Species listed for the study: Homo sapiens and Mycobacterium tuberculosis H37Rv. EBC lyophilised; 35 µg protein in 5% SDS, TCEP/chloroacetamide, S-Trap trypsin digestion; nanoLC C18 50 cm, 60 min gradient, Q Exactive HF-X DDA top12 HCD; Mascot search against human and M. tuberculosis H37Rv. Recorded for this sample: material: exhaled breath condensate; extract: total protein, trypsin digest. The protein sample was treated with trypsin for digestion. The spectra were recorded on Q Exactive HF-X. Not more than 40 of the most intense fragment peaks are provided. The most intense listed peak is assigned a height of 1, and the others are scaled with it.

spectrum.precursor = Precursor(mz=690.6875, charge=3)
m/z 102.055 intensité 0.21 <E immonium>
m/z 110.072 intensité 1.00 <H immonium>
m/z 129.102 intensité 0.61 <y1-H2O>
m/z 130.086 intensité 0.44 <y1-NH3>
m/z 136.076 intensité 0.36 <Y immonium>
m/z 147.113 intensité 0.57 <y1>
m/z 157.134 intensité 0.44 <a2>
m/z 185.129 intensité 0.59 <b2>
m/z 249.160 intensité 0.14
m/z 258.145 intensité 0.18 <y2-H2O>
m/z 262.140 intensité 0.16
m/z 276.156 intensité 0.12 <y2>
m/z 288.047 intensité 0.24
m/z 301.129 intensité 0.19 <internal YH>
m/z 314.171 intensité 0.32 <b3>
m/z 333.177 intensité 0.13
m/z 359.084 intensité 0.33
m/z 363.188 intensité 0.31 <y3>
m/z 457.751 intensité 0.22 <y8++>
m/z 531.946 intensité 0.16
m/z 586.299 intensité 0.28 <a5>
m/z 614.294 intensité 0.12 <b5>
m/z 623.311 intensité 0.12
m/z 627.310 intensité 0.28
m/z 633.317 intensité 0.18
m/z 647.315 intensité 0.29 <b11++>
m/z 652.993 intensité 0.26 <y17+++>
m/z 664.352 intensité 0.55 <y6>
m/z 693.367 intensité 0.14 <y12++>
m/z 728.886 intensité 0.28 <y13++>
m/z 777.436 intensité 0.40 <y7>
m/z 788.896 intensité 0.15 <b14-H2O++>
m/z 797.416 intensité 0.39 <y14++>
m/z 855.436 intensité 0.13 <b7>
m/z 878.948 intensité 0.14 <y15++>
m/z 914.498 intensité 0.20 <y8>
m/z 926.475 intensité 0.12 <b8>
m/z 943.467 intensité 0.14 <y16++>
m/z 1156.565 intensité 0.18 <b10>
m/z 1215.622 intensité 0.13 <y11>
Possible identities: {"LAEYHAK[Acetyl]ATEHLSTLSEK": 0.90}
Mods: acetylation on K7; Calculated mass: 2069.0429 Da; Intensity explained: 84%; Cleavages seen: 14 of 17; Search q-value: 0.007; Organism: Homo sapiens; Measured neutral mass: 2069.041 Da; Residues whose order the peaks leave open: T9-E10, S13-L15